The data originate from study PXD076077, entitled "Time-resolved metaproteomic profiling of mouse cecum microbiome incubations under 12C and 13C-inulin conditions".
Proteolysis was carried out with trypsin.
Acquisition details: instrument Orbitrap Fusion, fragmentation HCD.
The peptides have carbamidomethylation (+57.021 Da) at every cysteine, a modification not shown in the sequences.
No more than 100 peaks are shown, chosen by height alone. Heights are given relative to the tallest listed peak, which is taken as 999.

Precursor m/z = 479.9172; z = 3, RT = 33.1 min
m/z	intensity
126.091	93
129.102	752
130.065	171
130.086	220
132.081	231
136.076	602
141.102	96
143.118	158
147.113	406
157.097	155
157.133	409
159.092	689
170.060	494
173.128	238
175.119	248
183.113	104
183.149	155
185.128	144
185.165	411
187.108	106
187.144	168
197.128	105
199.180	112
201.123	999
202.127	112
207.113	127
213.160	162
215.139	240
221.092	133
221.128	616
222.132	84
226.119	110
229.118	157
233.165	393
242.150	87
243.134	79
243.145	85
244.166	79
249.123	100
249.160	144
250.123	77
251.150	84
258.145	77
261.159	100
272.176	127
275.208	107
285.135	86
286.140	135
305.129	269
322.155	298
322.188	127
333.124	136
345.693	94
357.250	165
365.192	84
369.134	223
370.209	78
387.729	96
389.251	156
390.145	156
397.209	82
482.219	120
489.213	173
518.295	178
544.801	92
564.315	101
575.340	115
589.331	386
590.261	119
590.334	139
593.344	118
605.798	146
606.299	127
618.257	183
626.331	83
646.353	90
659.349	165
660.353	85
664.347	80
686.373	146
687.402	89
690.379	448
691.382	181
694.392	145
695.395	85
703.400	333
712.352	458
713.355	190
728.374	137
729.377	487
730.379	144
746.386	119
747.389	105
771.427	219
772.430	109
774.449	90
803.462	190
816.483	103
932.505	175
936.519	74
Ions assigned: 147.11 y1 +K | 275.21 y2 +K | 389.25 y3 +N | 518.30 y4 +E | 589.33 y5 +A | 690.38 y6 +T | 345.69 y6++ | 803.46 y7 +L | 932.51 y8 +E | 544.80 y10++ +GV | 626.33 y11++ +Y | 129.10 y1-H2O | 130.09 y1-NH3 | 322.16 a2 | 286.14 internal-GVE | 136.08 Y immonium | 159.09 W immonium | 590.33 y5 13C | 691.38 y6 13C
Best hit: WYGVELTAENKK
Est. probability: 0.99
Could also be: -
Modified residues: none | Chemical formula: C66H100N16O20 | Calculated mass: 1436.7300 Da | Bond coverage: 10 of 11 | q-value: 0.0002 | Neutral mass: 1436.730 Da | Stretches of unproven order: G3-V4